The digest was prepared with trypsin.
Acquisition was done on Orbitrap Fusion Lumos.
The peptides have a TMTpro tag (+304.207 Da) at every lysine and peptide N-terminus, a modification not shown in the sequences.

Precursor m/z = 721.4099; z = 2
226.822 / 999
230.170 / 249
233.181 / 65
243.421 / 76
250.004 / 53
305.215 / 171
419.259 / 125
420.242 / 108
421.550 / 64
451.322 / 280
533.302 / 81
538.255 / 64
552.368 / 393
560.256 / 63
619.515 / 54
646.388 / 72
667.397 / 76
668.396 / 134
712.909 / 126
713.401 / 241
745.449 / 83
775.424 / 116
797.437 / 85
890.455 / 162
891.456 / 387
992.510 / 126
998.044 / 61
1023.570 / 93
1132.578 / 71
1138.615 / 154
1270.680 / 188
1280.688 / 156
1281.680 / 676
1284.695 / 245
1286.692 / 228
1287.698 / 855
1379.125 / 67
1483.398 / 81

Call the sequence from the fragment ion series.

The precursor sits at m/z 721.4099 with charge 2+, so the neutral mass is 1440.805 Da.

Here is the y series, read from the C-terminus and starting from water plus a proton (19.018):
y1 451.322: +432.304 = K(+304.21)
y2 552.368: +101.046 = T
y3 667.397: +115.029 = D
y? 1023.570: +356.173 = an unread stretch
Spacing between the final y ion and MH+: 418.24 = N with the terminal +304.21

We read the b series from the N-terminus, starting from a proton (1.007):
b1 419.259: +418.252 = N with the terminal +304.21
b2 533.302: +114.043 = N
b3 646.388: +113.086 = L/I
b4 775.424: +129.036 = maybe E
b5 890.455: +115.031 = D
From the final b ion to the whole peptide (MH+ minus water): 533.35 = a gap that could be K(+304.21) + T

These steps get as far as NNL{129.036}DTK, leaving the gaps open. I and L are not distinguished.

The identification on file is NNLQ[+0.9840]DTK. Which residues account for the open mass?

Q[+0.9840] accounts for the 129.036 gap (calc. 129.043).
The whole peptide comes to 1440.807 Da, against 1440.805 measured.

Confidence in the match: 0.99
Assigned peaks:
whole tag 305.22
b1 419.26
y1 451.32
b2 533.30
y2 552.37
b3 646.39
y3 667.40
b4 775.42
b5 890.46
y6 1023.57